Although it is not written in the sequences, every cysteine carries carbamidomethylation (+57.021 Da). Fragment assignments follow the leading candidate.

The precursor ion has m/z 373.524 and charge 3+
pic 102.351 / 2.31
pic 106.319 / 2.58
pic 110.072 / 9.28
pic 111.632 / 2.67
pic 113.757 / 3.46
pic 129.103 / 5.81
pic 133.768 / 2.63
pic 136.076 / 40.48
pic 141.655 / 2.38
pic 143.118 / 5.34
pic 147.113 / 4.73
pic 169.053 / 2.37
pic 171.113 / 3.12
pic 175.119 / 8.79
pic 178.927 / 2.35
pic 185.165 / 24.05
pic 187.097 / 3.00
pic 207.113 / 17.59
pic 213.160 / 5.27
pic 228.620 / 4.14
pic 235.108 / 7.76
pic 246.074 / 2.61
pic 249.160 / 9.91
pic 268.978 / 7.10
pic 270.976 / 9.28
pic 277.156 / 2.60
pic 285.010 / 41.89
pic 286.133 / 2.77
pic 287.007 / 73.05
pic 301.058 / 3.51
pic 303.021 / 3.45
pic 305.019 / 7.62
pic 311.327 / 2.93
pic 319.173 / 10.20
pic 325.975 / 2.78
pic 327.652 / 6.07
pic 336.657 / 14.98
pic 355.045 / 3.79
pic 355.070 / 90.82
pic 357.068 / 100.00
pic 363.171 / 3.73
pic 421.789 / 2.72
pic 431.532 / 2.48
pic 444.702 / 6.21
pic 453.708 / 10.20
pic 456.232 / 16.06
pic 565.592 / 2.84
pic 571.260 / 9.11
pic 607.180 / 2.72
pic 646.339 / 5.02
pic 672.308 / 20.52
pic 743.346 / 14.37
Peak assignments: 110.072 is immonium H; 136.076 is immonium Y; 175.119 is y1; 185.165 is a2; 213.160 is b2; 228.620 is y4^2; 286.133 is y5^2; 319.173 is y3; 327.652 is y6-H2O^2; 336.657 is y6^2; 363.171 is y7-H2O^2; 444.702 is y8-H2O^2; 453.708 is y8^2; 456.232 is y4; 571.260 is y5; 672.308 is y6; 743.346 is y7
Sequence: VLYATDHSGR (almost certain)
PTMs: none
Intensity explained: 32%
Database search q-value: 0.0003
Source protein: Putative NAD(P)H nitroreductase acg (acg, P9WIZ9)
Protein positions: 48-57
Observed mass: 1117.550 Da
Order taken from the database: V1-L2, S8-G9

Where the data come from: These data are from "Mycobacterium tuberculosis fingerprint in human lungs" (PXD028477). The study covers Homo sapiens and Mycobacterium tuberculosis H37Rv. Sample details: material: exhaled breath condensate; extract: total protein, trypsin digest. Digestion: trypsin. The data come from Q Exactive HF-X.